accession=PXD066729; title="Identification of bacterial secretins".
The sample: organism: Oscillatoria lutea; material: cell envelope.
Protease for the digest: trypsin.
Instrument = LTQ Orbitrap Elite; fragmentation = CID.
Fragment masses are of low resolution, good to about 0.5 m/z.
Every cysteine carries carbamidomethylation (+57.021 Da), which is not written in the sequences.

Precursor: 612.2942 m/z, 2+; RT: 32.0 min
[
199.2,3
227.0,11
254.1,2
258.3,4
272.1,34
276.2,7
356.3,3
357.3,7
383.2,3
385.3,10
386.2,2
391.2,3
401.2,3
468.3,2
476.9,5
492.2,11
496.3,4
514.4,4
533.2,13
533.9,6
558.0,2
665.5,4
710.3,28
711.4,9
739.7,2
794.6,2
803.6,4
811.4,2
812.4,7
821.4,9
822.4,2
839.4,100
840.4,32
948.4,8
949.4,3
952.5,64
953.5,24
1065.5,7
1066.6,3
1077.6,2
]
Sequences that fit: {"TGLIEW(diox)TDEK": "good, 90%"}
Molecular formula: C53H82N12O21; Calculated mass: 1222.5717 Da; Error: +1.7 ppm; Bond coverage: 8 of 9; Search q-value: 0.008; Protein: Penicillin-binding protein activator LpoB (MXAN_5684, Q1D0K1); Measured neutral mass: 1222.574 Da; Order taken from the database: T1-G2
Annotation:
[
199.2,3 = ?
227.0,11 = ?
254.1,2 = b3-H2O
258.3,4 = y2-H2O
272.1,34 = b3
276.2,7 = y2
356.3,3 = ?
357.3,7 = a4
383.2,3 = ?
385.3,10 = b4
386.2,2 = b4 iso1
391.2,3 = y3
401.2,3 = ?
468.3,2 = ?
476.9,5 = y7++
492.2,11 = y4
496.3,4 = b5-H2O
514.4,4 = b5
533.2,13 = y8++
533.9,6 = ?
558.0,2 = ?
665.5,4 = ?
710.3,28 = y5
711.4,9 = y5 iso1
739.7,2 = ?
794.6,2 = ?
803.6,4 = ?
811.4,2 = ?
812.4,7 = ?
821.4,9 = y6-H2O
822.4,2 = y6-H2O iso1
839.4,100 = y6
840.4,32 = y6 iso1
948.4,8 = b8
949.4,3 = b8 iso1
952.5,64 = y7
953.5,24 = y7 iso1
1065.5,7 = y8
1066.6,3 = y8 iso1
1077.6,2 = b9
]